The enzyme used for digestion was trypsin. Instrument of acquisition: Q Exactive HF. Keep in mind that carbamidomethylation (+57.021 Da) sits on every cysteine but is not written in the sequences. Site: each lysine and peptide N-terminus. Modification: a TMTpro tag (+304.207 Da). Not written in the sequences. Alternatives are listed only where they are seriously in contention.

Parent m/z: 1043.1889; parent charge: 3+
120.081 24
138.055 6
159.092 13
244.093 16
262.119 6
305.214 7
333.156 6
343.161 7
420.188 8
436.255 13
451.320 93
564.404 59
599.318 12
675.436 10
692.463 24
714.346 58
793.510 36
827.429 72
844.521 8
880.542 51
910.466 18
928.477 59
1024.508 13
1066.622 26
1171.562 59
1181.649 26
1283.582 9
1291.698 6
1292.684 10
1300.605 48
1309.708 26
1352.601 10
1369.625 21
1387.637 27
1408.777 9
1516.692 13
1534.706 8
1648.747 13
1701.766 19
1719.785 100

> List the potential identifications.
MYDITNEESFNAVQDWSTQIK
Confidence: 99%

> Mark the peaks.
1719.785 b12, 451.320 y1, 827.429 b4, 564.404 y2, 1171.562 b7, 928.477 b5, 714.346 b3, 880.542 y5, 1300.605 b8, 793.510 y4, 1387.637 b9, 1309.708 y8, 1066.622 y6, 1181.649 y7, 692.463 y3, 120.081 Imm-F, 1369.625 b9-H2O, 1701.766 b12-H2O, 910.466 b5-H2O, 244.093 internal-NE, 1648.747 b11, 1516.692 b10-H2O, 436.255 b1, 159.092 Imm-W, 1024.508 b6-H2O, 599.318 b2, 1292.684 y8-NH3, 675.436 y3-NH3, 1408.777 y9, 1283.582 b8-NH3, 1534.706 b10, 420.188 internal-SFNA, 343.161 internal-VQD, 305.214 intact tag, 262.119 internal-FN, 333.156 internal-FNA, 1291.698 y8-H2O

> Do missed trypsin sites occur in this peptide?
Zero.

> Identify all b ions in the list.
b1, b2, b3, b4, b5, b7, b8, b9, b10, b11 and b12.

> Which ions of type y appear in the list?
y1, y2, y3, y4, y5, y6, y7, y8 and y9.